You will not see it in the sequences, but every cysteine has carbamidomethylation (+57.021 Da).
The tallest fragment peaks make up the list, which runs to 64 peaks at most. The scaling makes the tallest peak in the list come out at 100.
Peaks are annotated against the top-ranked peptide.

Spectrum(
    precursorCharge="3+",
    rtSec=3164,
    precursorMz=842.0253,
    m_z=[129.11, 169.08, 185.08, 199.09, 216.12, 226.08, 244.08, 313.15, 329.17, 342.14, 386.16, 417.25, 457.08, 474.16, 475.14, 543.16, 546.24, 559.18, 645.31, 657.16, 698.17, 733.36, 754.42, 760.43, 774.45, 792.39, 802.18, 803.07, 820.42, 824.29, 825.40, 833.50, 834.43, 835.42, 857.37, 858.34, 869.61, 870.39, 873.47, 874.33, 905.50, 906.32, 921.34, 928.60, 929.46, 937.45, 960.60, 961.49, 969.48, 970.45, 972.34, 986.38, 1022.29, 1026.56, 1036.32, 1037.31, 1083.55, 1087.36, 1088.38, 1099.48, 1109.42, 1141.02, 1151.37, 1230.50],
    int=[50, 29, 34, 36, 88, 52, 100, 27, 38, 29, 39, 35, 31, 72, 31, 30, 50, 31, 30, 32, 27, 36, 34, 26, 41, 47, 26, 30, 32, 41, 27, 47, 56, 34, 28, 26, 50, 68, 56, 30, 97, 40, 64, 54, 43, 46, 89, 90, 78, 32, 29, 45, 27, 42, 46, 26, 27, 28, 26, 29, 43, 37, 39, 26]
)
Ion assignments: y(3) (417.25) | y(4) (546.24) | y(5) (645.31) | y(6) (774.45) | y(7) (921.34) | y(8) (1036.32) | y(9) (1151.37) | y(12)²⁺ (754.42) | y(13)²⁺ (834.43) | y(15)²⁺ (905.50) | y(16)²⁺ (969.48) | y(18)²⁺ (1083.55) | y(19)²⁺ (1141.02) | b(2) (244.08) | b(4) (474.16) | b(8) (857.37) | b(14)²⁺ (802.18) | y(1)-H2O (129.11) | b(3)-NH3 (342.14) | b(6)-NH3 (698.17) | a(2) (216.12) | b(4) 13C (475.14) | y(8) 13C (1037.31)
Candidate sequences:
1. NEDDIQAACNELDDM(+15.99)EVENRK, probability 0.99
Molecular formula: C98H158N30O44S2; Monoisotopic mass: 2523.0490 Da; Mass error: +2.0 ppm; Bond coverage: 14 of 20; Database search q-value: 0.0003; From protein: RRM domain-containing protein (A0A913XN93); Protein's organism: Exaiptasia diaphana; Precursor neutral mass: 2523.054 Da

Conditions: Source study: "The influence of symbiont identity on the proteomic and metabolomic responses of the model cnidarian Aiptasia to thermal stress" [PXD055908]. The sample was obtained from Exaiptasia diaphana. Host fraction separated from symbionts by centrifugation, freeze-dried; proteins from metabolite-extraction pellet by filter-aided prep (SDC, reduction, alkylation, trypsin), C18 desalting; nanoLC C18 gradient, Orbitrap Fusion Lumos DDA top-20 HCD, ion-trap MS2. Sample conditions: material: host tissue fraction (symbionts removed). Protease for the digest: trypsin. Acquisition details: instrument Orbitrap Fusion Lumos, fragmentation HCD. Fragment masses are of low resolution, good to about 0.5 m/z.